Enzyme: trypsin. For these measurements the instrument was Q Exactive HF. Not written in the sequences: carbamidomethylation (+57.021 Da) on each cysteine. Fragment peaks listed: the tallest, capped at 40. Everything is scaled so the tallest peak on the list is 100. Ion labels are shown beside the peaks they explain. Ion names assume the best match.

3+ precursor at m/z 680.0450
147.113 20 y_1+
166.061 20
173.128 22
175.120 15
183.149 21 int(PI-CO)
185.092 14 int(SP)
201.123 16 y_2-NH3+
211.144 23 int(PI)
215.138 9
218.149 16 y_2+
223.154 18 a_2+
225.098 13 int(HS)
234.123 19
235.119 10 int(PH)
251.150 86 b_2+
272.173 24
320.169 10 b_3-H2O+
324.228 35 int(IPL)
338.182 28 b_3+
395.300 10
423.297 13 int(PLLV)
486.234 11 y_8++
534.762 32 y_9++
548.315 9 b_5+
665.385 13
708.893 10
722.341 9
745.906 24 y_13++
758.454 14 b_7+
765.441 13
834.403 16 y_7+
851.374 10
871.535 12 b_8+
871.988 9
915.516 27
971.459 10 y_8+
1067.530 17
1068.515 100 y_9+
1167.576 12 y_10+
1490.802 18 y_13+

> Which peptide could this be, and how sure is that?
{"LHSPIPLLVPHMNLEEAK": "99%"}

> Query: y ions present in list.
y1, y2, y7, y8, y9, y10 and y13.

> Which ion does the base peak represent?
The ion observed at m/z 1068.515 is y_9+. It represents the last 9 residues (PHMNLEEAK), charge 1+.

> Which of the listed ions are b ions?
b2, b3, b5, b7 and b8.

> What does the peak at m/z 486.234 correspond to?
m/z 486.234 corresponds to y_8++, i.e. the last 8 residues (HMNLEEAK), charge 2+.